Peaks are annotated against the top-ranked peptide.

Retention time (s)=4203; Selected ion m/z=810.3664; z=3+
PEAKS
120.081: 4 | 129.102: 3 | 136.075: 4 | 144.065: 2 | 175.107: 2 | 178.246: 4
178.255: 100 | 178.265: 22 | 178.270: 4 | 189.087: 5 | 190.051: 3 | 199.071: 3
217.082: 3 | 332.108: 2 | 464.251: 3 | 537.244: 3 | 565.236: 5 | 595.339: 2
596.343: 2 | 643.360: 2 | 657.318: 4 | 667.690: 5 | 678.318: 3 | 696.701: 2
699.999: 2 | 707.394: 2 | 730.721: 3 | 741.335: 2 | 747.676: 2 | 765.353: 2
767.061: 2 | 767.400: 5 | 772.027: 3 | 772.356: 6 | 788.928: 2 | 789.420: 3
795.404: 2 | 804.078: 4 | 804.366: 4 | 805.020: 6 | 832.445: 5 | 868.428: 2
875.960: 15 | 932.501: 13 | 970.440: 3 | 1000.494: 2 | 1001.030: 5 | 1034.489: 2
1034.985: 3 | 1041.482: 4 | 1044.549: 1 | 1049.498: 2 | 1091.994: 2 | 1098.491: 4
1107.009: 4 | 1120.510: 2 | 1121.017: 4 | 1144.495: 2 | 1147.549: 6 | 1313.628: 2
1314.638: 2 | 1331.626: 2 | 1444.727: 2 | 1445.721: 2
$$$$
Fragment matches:
772.36  y20(3+) M+1
189.09  a2
804.37  parent-H2O(3+)
1098.49  y19-NH3(2+)
1107.01  y19(2+)
120.08  imm F
1121.02  b19(2+) M+1
1034.99  b17(2+) M+1
217.08  b2
970.44  b16(2+)
199.07  b2-H2O
772.03  y20(3+)
1049.50  y18(2+)
1034.49  b17(2+)
1120.51  b19(2+)
700.00  y18(3+)
1091.99  b18(2+)
868.43  y15-NH3(2+)
332.11  b3
Top hit: DTDSEEEIREAFRVFDKDGNG (strong)
Elemental formula: C101H153N29O41
Calculated mass: 2428.0779 Da
Precursor error: -0.2 ppm
Backbone bonds with an ion: 7 of 20
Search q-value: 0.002
Source protein: Calmodulin-1 (CALM1, P0DP23)
Position in protein: 79-99
Neutral mass: 2428.077 Da
Residues the ladder does not order: S4-D16, N20-G21

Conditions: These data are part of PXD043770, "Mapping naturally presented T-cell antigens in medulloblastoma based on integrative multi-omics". The sample material stems from Homo sapiens. Conditions of this sample: material: brain tumor tissue; clinical group: medulloblastoma; extract: HLA class II immunoprecipitation (Tü39 and L243). The peptides were analyzed without enzymatic digestion. Spectra were acquired by HCD fragmentation; the instrument was Orbitrap Fusion Lumos.